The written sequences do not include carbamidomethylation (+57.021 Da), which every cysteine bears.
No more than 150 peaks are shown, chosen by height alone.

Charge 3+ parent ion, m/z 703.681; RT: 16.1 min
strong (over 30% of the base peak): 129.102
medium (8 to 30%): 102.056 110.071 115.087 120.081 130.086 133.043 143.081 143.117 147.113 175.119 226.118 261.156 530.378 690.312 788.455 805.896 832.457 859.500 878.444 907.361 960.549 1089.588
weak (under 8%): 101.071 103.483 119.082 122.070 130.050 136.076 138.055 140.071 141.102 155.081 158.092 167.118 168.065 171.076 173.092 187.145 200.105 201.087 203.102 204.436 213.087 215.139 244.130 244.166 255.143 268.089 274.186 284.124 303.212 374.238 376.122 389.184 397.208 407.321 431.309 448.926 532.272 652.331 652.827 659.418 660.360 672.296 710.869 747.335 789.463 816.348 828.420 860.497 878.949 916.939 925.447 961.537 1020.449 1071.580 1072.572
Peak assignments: 147.113 y1, 303.212 y2, 431.309 y3, 530.378 y4, 659.418 y5, 788.455 y6, 859.500 y7, 960.549 y8, 1089.588 y9, 925.447 y16++, 389.184 b3, 690.312 b6, 747.335 b7, 907.361 b8, 1020.449 b9, 129.102 y1-H2O, 130.086 y1-NH3, 1071.580 y9-H2O, 1072.572 y9-NH3, 916.939 y16-NH3++, 672.296 b6-H2O, 226.118 internal-SVG-H2O, 244.130 internal-SVG, 102.056 E immonium, 133.043 C(cam) immonium, 789.463 y6 isotope, 860.497 y7 isotope
Possible identities: {"KMEDSVGCLETAEEVKRK": 0.99}
Theoretical neutral mass: 2108.0242 Da
Backbone bonds with an ion: 14 of 17
From protein: Myosin-9 (MYH9, P35579)
Position in protein: 1372-1389
Precursor neutral mass: 2108.021 Da
Stretches of unproven order: K1-M2, D4-V6

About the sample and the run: The sample is from Homo sapiens. Recorded for this sample: material: primary fibroblasts; treatment: interleukin 1-beta; extract: cytoplasmic fraction; method: Q Exactive, data-dependent, label-free. The protease here was trypsin. Fragmented by HCD.